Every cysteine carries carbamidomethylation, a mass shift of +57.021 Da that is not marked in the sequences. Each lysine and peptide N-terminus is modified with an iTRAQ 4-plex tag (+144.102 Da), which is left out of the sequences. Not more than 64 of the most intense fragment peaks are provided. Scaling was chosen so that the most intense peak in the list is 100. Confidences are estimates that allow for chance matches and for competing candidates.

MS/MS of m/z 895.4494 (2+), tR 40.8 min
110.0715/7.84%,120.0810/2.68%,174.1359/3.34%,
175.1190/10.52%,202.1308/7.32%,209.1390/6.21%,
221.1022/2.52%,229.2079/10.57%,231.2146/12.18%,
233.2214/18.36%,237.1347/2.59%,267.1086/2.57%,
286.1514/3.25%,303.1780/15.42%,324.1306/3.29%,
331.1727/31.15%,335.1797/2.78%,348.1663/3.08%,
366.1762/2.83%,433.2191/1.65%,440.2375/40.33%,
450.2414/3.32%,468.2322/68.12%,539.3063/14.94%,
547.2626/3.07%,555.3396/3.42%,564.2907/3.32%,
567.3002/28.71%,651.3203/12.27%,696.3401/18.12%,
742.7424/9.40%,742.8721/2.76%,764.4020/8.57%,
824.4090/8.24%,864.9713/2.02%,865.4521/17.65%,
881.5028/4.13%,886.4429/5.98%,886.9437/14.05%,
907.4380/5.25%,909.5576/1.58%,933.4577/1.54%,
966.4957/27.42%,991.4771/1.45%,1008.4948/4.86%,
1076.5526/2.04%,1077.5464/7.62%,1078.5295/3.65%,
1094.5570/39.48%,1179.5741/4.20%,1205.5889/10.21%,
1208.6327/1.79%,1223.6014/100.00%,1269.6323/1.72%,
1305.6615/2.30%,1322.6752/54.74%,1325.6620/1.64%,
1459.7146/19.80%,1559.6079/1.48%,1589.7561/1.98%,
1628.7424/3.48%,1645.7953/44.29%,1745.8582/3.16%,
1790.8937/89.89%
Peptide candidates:
1) GEHVEQTTLSNFQR (confidence 99%)
Calculated mass: 1788.8877 Da
Mass error: -1.9 ppm
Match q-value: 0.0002
Protein: 2-oxoglutarate dehydrogenase E1 component (sucA, A0AB74ERB0)
Measured neutral mass: 1788.884 Da
Peak annotations: [(175.12, "y1"), (303.18, "y2"), (450.24, "y3"), (564.29, "y4"), (651.32, "y5"), (764.40, "y6"), (865.45, "y7"), (966.50, "y8"), (1094.56, "y9"), (1223.60, "y10"), (1322.68, "y11"), (1459.71, "y12"), (202.13, "b1"), (331.17, "b2"), (468.23, "b3"), (567.30, "b4"), (696.34, "b5"), (824.41, "b6"), (286.15, "y2-NH3"), (433.22, "y3-NH3"), (547.26, "y4-NH3"), (1076.55, "y9-H2O"), (1205.59, "y10-H2O"), (907.44, "b7-H2O"), (1008.49, "b8-H2O"), (174.14, "a1"), (440.24, "a3"), (539.31, "a4"), (886.44, "p-H2O^2+"), (886.94, "p-NH3^2+"), (209.14, "int. HV-CO"), (237.13, "int. HV"), (267.11, "int. EH"), (348.17, "int. EHV-H2O"), (366.18, "int. EHV"), (110.07, "H immonium"), (120.08, "F immonium")]

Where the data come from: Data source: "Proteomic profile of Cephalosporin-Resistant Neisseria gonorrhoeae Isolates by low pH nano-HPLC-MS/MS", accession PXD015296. The sample was taken from Neisseria gonorrhoeae. Conditions of this sample: material: cells; medium: GC agar; time: 20 h growth; extract: whole-cell lysate, tryptic peptides; itraq channels: reference strain ATCC 49226 (114) and three cephalosporin-resistant clinical isolates (115, 116, 117). Enzyme used for proteolysis: trypsin. MS/MS acquired on Q Exactive.